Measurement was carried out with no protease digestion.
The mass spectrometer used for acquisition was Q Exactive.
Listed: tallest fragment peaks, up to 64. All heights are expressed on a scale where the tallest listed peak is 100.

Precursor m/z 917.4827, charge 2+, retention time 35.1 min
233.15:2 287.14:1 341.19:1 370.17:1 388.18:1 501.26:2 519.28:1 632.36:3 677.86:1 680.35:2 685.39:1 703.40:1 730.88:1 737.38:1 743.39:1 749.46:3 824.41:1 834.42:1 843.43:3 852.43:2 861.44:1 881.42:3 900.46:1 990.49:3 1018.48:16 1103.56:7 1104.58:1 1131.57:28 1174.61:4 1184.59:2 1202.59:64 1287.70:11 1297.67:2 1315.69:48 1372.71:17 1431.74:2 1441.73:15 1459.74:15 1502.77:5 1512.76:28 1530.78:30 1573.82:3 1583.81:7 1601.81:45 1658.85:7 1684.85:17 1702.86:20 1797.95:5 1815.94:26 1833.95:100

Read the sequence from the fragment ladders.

At charge 2+, a precursor m/z of 917.4827 gives a neutral mass of 1832.951 Da.

Start at 19.018 (water plus a proton) and follow the y series from the C-terminus:
y2 233.15: +214.13 = a gap consistent with L/I + T
y 519.28: +286.13 = a stretch of undetermined residues
y 632.36: +113.08 = L/I
y 703.40: +71.04 = A
MH+ minus the last y ion: 1130.56 = a stretch of undetermined residues

The b ions, taken from the N-terminus, build up from a proton (1.007):
b 341.19: +340.18 = a stretch of undetermined residues
b 680.35: +339.16 = a stretch of undetermined residues
b 737.38: +57.03 = G
b 824.41: +87.03 = S
b 881.42: +57.01 = G
b 1018.48: +137.06 = H
b 1131.57: +113.09 = L/I
b 1202.59: +71.02 = A
b 1315.69: +113.10 = L/I
b 1372.71: +57.02 = G
b 1459.74: +87.03 = S
b 1530.78: +71.04 = A
b 1601.81: +71.03 = A
b 1702.86: +101.05 = T
What is left from the last b ion to MH+ less water: 113.09 = L/I

Reading, N- to C-terminus: (340.18 Da)(339.16 Da)GSGHLALGSAATL (unresolved stretches are given as masses). I and L are not distinguished.

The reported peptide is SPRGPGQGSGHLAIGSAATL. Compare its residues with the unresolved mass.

- SPR: calculated 340.186, observed 340.18
- GPGQ: calculated 339.154, observed 339.16
Peptide mass: 1832.949 Da (calculated).

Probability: 99%
Matched peaks: 1833.95 -> precursor, 1202.59 -> b13, 1315.69 -> b14, 1601.81 -> b18, 1530.78 -> b17, 1512.76 -> b17-H2O, 1131.57 -> b12, 1702.86 -> b19, 1684.85 -> b19-H2O, 1372.71 -> b15, 1018.48 -> b11, 1441.73 -> b16-H2O, 1459.74 -> b16, 1583.81 -> b18-H2O, 1502.77 -> a17, 1174.61 -> a13, 632.36 -> y7, 1573.82 -> a18, 881.42 -> b10, 843.43 -> b19-NH3 2+, 990.49 -> a11, 1431.74 -> a16, 1184.59 -> b13-H2O, 680.35 -> b7, 501.26 -> y6-H2O, 1297.67 -> b14-H2O, 233.15 -> y2, 287.14 -> GSAA internal, 519.28 -> y6, 703.40 -> y8, 824.41 -> b9, 737.38 -> b8, 341.19 -> b3, 677.86 -> b15-H2O 2+, 685.39 -> y8-H2O